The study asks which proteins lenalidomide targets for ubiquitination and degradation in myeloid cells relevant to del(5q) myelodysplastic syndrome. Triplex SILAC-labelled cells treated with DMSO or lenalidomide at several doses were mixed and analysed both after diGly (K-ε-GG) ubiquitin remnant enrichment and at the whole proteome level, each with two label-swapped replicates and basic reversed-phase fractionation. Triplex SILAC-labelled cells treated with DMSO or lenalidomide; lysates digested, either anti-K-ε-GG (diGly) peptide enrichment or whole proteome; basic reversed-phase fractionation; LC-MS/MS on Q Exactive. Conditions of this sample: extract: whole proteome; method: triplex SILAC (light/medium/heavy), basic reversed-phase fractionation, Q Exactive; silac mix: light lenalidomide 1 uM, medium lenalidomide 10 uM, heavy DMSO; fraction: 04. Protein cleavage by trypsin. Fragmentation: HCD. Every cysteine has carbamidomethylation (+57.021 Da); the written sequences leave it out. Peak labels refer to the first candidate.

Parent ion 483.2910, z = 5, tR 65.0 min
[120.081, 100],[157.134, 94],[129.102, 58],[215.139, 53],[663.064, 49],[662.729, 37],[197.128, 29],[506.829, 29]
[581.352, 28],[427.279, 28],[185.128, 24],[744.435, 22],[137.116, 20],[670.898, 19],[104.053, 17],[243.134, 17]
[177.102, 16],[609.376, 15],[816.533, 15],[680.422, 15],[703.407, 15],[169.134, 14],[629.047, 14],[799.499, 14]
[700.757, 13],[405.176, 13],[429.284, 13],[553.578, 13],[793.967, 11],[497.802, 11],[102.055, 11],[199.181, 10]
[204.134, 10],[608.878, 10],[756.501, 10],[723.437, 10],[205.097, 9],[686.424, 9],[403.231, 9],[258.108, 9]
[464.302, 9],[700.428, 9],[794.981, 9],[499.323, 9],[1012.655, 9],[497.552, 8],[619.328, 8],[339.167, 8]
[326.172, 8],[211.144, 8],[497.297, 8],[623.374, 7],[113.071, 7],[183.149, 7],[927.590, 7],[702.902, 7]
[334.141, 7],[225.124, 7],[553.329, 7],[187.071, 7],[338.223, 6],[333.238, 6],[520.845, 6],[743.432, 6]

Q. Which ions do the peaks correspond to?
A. immonium E (102.055), immonium F (120.081), y1-18 (129.102), a2 (157.134), b2 (185.128), y2 (204.134), y4 (429.284), y8^2+ (464.302), int KLEK (499.323), y9^2+ (520.845), y17^3+ (629.047), y18^3+ (662.729), y18^3+ 13C (663.064), y12^2+ (670.898), y6 (686.424), y19^3+ (700.428), y19^3+ 13C (700.757), y13^2+ (744.435), y14^2+ (793.967), y7 (799.499), y8 (927.590)

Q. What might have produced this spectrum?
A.
1) ALELTGLKVFGNEIKLEKPKGK (secure, 99%)